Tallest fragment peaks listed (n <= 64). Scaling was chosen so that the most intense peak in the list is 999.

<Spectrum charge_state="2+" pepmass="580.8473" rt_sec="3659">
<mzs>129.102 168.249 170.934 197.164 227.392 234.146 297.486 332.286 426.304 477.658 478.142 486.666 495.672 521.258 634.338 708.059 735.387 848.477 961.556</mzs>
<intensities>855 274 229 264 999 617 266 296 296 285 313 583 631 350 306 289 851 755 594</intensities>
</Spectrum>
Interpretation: KAIITLTADSK (99%)
Formula: C51H93N13O17
Precursor mass error: -1.0 ppm
Cleavages seen: 6 of 10
Source protein: Large ribosomal subunit protein uL23 (rplW, Q04MN4)
Location: 78-88
Species: Streptococcus pneumoniae
Order taken from the database: K1-A2, T7-D9, S10-K11
Peak identities: 129.102 is y1-H2O; 234.146 is y2; 426.304 is b4; 521.258 is y5; 634.338 is y6; 735.387 is y7; 848.477 is y8; 961.556 is y9

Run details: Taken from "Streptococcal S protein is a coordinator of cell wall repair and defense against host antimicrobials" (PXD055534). organism=Streptococcus pneumoniae D39. Experimental condition: strain: D39; material: cell lysate; medium: C+Y medium; time: exponential phase (OD600 0.2); extract: GFP-Trap pull-down. Enzyme: trypsin. Mass spectrometer: Orbitrap Exploris 480.